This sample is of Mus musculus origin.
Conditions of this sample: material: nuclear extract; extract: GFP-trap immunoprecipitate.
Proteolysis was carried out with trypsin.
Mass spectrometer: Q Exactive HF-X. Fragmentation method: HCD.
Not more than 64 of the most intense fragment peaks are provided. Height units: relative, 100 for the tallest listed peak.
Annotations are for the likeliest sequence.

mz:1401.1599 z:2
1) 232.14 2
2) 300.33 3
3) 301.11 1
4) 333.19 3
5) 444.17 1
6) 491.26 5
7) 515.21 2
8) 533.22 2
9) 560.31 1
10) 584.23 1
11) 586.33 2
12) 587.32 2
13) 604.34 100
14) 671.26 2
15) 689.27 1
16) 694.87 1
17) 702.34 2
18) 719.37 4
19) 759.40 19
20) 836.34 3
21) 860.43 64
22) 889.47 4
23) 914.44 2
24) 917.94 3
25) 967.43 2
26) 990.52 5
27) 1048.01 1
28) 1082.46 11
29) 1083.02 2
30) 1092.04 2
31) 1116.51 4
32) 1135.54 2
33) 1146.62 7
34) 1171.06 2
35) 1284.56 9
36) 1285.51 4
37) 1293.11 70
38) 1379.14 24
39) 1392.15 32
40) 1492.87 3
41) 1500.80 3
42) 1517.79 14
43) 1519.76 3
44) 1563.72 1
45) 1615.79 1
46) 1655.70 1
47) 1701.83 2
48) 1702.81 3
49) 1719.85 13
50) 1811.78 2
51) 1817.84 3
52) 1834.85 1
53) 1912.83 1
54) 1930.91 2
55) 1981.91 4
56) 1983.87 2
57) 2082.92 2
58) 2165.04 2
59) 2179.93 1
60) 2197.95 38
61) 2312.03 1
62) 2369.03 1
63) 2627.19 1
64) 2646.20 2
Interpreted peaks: 232.14 y2 +GR | 333.19 y3 +T | 491.26 y5 +GT | 604.34 y6 +L | 719.37 y7 +D | 889.47 y9 +GI | 990.52 y10 +T | 1146.62 y11 +R | 694.87 y13(2+) +LE | 1517.79 y14 +E | 759.40 y14(2+) | 1719.85 y16 +SD | 860.43 y16(2+) | 1834.85 y17 +D | 917.94 y17(2+) | 1048.01 y19(2+) +FL | 1293.11 y25(2+) | 533.22 b6 | 967.43 b10 | 1082.46 b11 +D | 1655.70 b16 | 1811.78 b17 +R | 1912.83 b18 +T | 2082.92 b20 +GI | 2197.95 b21 +D | 2627.19 b26 | 586.33 y6-18 | 587.32 y6-17 | 702.34 y7-17 | 1615.79 y15-17 | 1701.83 y16-18 | 1702.81 y16-17 | 1817.84 y17-17 | 1930.91 y18-17 | 2165.04 y20-17 | 1083.02 y20-17(2+) | 444.17 b5-18 | 515.21 b6-18 | 689.27 b8-18 | 836.34 b9-18 | 2179.93 b21-18 | 1392.15 precursor-18(2+)
Peptide: TDASSASSFLDSDELERTGIDLGTTGR
Assignment confidence: near certain
PTMs: none | Share of listed intensity explained: 85% | Bond coverage: 16 of 26 | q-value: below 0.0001 | Protein match: RNA-binding protein 39 (Rbm39, Q8VH51) | Organism: Mus musculus